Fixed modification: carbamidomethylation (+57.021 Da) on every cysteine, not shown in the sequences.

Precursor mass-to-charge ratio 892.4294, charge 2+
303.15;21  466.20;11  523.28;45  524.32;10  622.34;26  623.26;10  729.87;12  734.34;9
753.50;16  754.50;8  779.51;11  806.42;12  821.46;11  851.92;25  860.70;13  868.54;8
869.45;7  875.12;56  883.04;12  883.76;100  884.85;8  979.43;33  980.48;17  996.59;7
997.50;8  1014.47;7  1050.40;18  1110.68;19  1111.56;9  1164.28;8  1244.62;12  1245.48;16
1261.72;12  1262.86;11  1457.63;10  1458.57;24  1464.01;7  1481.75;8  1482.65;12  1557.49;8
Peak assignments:
- y3 +AGR, 303.15
- y4 +Y, 466.20
- y5 +G, 523.28
- y6 +V, 622.34
- y7 +M, 753.50
- y8 +D, 868.54
- y9 +Q, 996.59
- y10 +N, 1110.68
- y13 +SM(+15.99)L, 1457.63
- b11, 1261.72
- b13 +GY, 1481.75
- y9-NH3, 979.43
- b9-NH3, 1014.47
- b11-NH3, 1244.62
- p-H2O++, 883.76
- y5 isotope, 524.32
- y6 isotope, 623.26
- y7 isotope, 754.50
- y9-NH3 isotope, 980.48
- y10 isotope, 1111.56
- b11 isotope, 1262.86
What it could be:
1. QVVSM(+15.99)LNQDMVGYAGR [very strong]
Mods: oxidation on M5
Calculated monoisotopic mass: 1782.8393 Da
Precursor error: +2.8 ppm
Bonds covered: 9 of 15
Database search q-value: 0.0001
Precursor neutral mass: 1782.844 Da
Order not fixed by the main ion series: Q1-V3, S4-L6, A14-R16

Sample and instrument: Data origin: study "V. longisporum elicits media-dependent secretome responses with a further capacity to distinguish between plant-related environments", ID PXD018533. organism=Verticillium longisporum. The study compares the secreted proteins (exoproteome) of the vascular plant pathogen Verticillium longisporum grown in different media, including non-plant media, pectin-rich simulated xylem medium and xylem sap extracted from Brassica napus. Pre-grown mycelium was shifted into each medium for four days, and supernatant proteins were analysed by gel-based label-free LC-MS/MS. The sample: strain: Vl43; material: culture supernatant (exoproteome); medium: simulated xylem medium; time: 4 days in test medium after 4 days pre-culture. The peptides result from digestion with trypsin. Tandem mass spectra were obtained on LTQ Orbitrap Velos by means of CID fragmentation. MS2 resolution: low (0.5 m/z tolerance).